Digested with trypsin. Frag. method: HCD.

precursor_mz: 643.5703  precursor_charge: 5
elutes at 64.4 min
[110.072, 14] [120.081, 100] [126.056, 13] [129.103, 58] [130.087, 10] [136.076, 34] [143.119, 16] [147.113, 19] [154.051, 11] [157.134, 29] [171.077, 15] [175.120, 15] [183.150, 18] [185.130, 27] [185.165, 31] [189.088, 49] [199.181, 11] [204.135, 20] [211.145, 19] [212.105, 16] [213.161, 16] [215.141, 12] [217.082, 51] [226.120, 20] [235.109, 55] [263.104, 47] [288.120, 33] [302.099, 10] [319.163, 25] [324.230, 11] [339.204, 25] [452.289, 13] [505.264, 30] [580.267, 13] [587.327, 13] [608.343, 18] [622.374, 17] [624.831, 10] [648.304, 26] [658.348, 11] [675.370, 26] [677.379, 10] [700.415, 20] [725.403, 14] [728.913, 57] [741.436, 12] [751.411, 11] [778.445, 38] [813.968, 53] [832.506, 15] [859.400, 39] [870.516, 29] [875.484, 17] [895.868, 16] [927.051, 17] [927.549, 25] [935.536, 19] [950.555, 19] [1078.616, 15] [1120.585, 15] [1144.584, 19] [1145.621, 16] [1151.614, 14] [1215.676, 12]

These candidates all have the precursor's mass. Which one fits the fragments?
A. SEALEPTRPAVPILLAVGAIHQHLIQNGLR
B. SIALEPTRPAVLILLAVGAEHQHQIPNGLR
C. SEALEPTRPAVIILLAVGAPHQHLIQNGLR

A, peptide SEALEPTRPAVPILLAVGAIHQHLIQNGLR.

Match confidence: very high
Peak annotations: 175.12 y1, 587.33 y5, 700.42 y6, 950.56 y8, 1078.62 y9, 1215.68 y10, 608.34 y10++, 728.91 y13++, 778.45 y14++, 813.97 y15++, 870.52 y16++, 927.05 y17++, 217.08 b2, 288.12 b3, 1151.61 b11, 624.83 b12++, 189.09 a2, 324.23 int PIL, 622.37 int PTRPAV, 110.07 immonium H, 927.55 y17++ isotope